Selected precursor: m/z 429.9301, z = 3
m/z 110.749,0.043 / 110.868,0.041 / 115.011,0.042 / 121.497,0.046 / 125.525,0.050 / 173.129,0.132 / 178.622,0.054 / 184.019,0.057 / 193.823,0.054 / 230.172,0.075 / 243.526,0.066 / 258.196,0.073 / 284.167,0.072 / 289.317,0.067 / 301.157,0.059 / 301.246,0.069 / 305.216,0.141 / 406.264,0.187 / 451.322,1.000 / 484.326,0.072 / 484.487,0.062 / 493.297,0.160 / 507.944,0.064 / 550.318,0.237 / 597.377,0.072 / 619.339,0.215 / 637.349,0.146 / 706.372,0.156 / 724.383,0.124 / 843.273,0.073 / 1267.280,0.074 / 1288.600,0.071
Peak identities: [(305.216, "whole tag"), (406.264, "b1"), (451.322, "y1"), (493.297, "b2"), (550.318, "b3"), (619.339, "b4-H2O"), (637.349, "b4"), (706.372, "b5-H2O"), (724.383, "b5")]
Candidate peptides:
* (tmtpro)-TSGSSIK(tmtpro) - 0.99
Calculated mass: 1286.7691 Da
Mass error: -0.5 ppm
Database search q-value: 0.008
Protein: ATP synthase F(1) complex subunit epsilon, mitochondrial (Atp5f1e, P56382)
Residues: 38-44
Neutral mass: 1286.768 Da
Order taken from the database: none

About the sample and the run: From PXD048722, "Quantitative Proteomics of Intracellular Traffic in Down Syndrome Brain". Species of origin: Mus musculus. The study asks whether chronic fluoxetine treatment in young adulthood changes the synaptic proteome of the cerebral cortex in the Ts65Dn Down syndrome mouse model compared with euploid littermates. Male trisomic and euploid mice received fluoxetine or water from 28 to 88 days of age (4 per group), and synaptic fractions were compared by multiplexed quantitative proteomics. The sample: strain: Ts65Dn x B6C3F1 offspring; material: cerebral cortex synaptic fraction; extract: Triton-insoluble synaptic fraction. The protease here was trypsin. MS used: Orbitrap Fusion.